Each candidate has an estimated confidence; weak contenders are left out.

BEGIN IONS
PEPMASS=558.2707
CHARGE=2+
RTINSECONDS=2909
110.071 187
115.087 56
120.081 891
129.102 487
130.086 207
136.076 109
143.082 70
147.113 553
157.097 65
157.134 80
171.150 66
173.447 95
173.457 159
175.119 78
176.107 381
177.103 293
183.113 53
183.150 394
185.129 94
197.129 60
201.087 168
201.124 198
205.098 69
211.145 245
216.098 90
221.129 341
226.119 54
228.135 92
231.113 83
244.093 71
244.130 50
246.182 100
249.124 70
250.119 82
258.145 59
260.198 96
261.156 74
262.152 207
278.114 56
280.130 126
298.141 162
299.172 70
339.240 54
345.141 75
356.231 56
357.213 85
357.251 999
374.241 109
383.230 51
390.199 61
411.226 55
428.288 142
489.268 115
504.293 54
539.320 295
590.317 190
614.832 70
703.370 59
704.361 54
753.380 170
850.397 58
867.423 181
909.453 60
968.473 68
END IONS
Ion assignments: y(1) +K at 147.113, y(2) +V at 246.182, y(3) +Q at 374.241, y(4) +D at 489.268, y(5) +T at 590.317, y(6) +Y at 753.380, y(7) +N at 867.423, y(8) +T at 968.473, b(2) +FT at 249.124, y(1)-H2O at 129.102, y(1)-NH3 at 130.086, y(3)-H2O at 356.231, y(3)-NH3 at 357.213, y(7)-NH3 at 850.397, b(2)-H2O at 231.113, a(2) at 221.129, internal-TDQ at 345.141, imm F at 120.081, imm Y at 136.076
Peptide: FTNYTDQVK, almost certain, 99%
Mods: none | Chemical formula: C50H74N12O17 | Monoisotopic mass: 1114.5295 Da | Explained intensity: 39% | Bonds covered: 8 of 8 | Protein match: Replicative DNA helicase (dnaB, D5RCV0) | Precursor neutral mass: 1114.527 Da | Residues whose order the peaks leave open: none

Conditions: Sample: Fusobacterium nucleatum subsp. nucleatum ATCC 23726. Conditions of this sample: strain: ATCC 23726; material: cells; genome: NZ_CP028109.1. Peptides were generated by digestion with trypsin. Instrument: Orbitrap Fusion; fragmentation: HCD.